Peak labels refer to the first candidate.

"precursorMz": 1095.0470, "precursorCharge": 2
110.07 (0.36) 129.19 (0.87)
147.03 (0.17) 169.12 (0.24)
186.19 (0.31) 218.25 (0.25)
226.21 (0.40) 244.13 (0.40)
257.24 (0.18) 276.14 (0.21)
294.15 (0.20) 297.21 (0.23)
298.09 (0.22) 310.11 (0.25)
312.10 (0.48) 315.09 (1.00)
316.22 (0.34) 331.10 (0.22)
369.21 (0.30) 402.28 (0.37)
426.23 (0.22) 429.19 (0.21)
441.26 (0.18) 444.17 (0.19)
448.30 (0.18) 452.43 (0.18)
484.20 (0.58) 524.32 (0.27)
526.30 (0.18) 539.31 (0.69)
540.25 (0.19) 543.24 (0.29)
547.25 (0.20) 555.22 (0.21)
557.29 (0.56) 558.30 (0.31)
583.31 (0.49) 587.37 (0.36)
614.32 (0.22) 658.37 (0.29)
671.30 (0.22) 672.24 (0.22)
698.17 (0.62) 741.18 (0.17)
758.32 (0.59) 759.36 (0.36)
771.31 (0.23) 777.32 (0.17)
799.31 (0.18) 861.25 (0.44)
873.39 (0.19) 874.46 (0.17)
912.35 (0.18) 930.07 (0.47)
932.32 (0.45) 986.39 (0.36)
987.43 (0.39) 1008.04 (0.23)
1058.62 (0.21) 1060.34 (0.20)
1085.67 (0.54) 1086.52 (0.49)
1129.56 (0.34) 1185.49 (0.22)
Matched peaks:
218.25  y2+ +AK
331.10  y3+ +I
402.28  y4+ +A
587.37  y5+ +K[+57.0215]
658.37  y6+ +A
1058.62  y10+
1129.56  y11+ +A
1008.04  y19++
312.10  b3+ +SSH
369.21  b4+ +G
484.20  b5+ +D
583.31  b6+ +V
698.17  b7+ +D
861.25  b8+ +Y
932.32  b9+ +A
1060.34  b10+ +Q
930.07  b18++
294.15  b3-H2O+
555.22  a6+
147.03  a2+ or y1+
1085.67  precursor-H2O++
110.07  immonium H
Rank 1: SSHGDVDYAQASAELAK[+57.0215]AIAK - 0.85
Modifications: carbamidomethylation on K17
Calculated mass: 2188.0760 Da
Bond coverage: 15 of 20
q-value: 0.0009
Measured neutral mass: 2188.079 Da
Order not shown by the fragments: S12-L15, A20-K21

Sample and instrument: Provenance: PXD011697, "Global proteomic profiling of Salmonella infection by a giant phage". Species: Salmonella phage SPN3US. Sample conditions: material: cells; medium: M9CA medium with glucose. Digestion was done with trypsin. The spectra were recorded on Orbitrap Fusion Lumos. Low-resolution MS/MS; allow 0.5 m/z on fragment masses.